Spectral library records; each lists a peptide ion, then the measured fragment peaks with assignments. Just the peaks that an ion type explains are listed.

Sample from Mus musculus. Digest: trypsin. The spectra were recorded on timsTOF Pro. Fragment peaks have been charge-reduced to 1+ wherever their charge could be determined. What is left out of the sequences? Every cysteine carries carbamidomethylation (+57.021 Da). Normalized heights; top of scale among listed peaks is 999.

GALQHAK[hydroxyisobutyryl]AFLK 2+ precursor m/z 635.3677
478.297=18 (y4)
507.270=26 (b5)
692.433=15 (y5)
763.471=27 (y6)
863.471=28 (b8)
900.525=115 (y7)
1010.550=29 (b9)
1028.583=13 (y8)
1123.625=25 (b10)
1141.672=20 (y9)
1269.731=999 (precursor)
Estimated probability: 90%